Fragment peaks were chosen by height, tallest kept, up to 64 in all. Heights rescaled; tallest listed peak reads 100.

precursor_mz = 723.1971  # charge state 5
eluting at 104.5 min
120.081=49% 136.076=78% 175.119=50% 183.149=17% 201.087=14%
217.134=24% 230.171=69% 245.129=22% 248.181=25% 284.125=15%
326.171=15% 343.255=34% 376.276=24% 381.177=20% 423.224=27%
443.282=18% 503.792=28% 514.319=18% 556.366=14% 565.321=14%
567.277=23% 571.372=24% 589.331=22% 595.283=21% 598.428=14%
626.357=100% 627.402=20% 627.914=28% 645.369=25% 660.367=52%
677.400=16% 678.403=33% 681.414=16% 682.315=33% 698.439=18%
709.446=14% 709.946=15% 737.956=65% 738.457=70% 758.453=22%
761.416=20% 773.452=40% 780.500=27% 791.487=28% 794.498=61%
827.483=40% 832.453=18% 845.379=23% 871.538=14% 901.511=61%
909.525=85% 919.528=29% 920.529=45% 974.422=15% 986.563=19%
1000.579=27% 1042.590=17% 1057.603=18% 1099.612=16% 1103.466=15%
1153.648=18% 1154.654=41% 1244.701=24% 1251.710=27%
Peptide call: [+229.1629]-NVILDK[+229.1629]LYGLPPLDAESVIEEYSGYAER
Confidence: 0.90
Modifications: a TMT 6/10/11-plex tag on the N-terminus and a TMT 6/10/11-plex tag on K6
Calculated mass: 3610.9176 Da
Mass error: +8.7 ppm
Bonds covered: 13 of 27
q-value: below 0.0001
Ion assignments:
120.081=49%(?) 136.076=78%(imm. Y) 175.119=50%(y1+) 183.149=17%(?) 201.087=14%(?)
217.134=24%(?) 230.171=69%(whole tag) 245.129=22%(?) 248.181=25%(?) 284.125=15%(?)
326.171=15%(internal PLD) 343.255=34%(?) 376.276=24%(?) 381.177=20%(?) 423.224=27%(internal PPLD)
443.282=18%(b2+) 503.792=28%(?) 514.319=18%(?) 556.366=14%(b3+) 565.321=14%(?)
567.277=23%(?) 571.372=24%(b6++) 589.331=22%(?) 595.283=21%(y5+) 598.428=14%(?)
626.357=100%(?) 627.402=20%(?) 627.914=28%(b7++) 645.369=25%(?) 660.367=52%(?)
677.400=16%(?) 678.403=33%(?) 681.414=16%(?) 682.315=33%(y6+) 698.439=18%(?)
709.446=14%(b8++) 709.946=15%(b8++ 13C) 737.956=65%(b9++) 738.457=70%(b9++ 13C) 758.453=22%(?)
761.416=20%(?) 773.452=40%(?) 780.500=27%(?) 791.487=28%(?) 794.498=61%(b10++)
827.483=40%(?) 832.453=18%(?) 845.379=23%(y7+) 871.538=14%(?) 901.511=61%(?)
909.525=85%(?) 919.528=29%(?) 920.529=45%(?) 974.422=15%(y8+) 986.563=19%(?)
1000.579=27%(?) 1042.590=17%(?) 1057.603=18%(?) 1099.612=16%(?) 1103.466=15%(y9+)
1153.648=18%(?) 1154.654=41%(?) 1244.701=24%(?) 1251.710=27%(?)

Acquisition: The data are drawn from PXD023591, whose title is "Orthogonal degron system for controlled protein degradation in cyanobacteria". Organism: Synechococcus elongatus PCC 7942 = FACHB-805. Sample details: strain: PCC 7942; method: TMT labelling, nanoLC-MS/MS Q Exactive HF-X, HCD DDA; mixed conditions: uninduced, 2 h induced, 4 h induced degron system (3 replicates each). The protein sample was treated with trypsin for digestion.